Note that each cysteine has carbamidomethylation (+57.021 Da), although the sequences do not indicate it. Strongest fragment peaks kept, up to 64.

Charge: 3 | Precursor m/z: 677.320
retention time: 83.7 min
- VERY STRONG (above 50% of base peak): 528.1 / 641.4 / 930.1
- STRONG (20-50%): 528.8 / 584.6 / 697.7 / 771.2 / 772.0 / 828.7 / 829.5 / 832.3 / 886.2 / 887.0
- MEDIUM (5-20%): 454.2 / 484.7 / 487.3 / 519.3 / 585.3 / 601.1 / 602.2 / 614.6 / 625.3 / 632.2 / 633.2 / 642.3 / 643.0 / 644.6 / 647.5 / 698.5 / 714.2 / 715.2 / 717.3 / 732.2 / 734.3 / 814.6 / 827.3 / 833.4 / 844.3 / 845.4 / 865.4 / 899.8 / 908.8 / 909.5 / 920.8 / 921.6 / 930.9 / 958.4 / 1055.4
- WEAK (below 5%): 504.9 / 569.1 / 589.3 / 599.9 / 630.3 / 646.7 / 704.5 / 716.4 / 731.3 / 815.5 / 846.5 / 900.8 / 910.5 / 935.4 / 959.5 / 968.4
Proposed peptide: GNSDDFILISK(+8.01)DDDGSSAR(+10.01)
Conf.: confident
Other possibilities: n/a
Theoretical neutral mass: 2028.9355 Da; Intensity explained: 50%; Bond coverage: 11 of 18; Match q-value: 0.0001; Protein: TBC1 domain family member 5 (TBC1D5, Q92609); Residues: 710-728
Fragment matches: [(484.7, "y9 2+"), (487.3, "y5"), (528.1, "y10 2+"), (584.6, "y11 2+"), (599.9, "b11 2+"), (602.2, "y6"), (641.4, "y12 2+"), (697.7, "y13 2+"), (717.3, "y7"), (731.3, "b7-H2O"), (771.2, "y14 2+"), (832.3, "y8"), (833.4, "y8 isotope"), (845.4, "b8-NH3"), (846.5, "b8-NH3 isotope"), (930.1, "y17 2+"), (968.4, "y9"), (1055.4, "y10")]

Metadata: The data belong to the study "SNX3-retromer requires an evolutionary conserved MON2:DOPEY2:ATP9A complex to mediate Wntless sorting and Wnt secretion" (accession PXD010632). Taxonomy: Homo sapiens. Experimental condition: strain: RPE-1; material: cell lysate; extract: GFP nanotrap immunoprecipitation; silac channels: GFP (light), GFP-SNX3 (medium), GFP-SNX12 (heavy). The digesting enzyme was trypsin. These are CID spectra acquired on LTQ Orbitrap Velos. Fragment masses are of low resolution, good to about 0.5 m/z.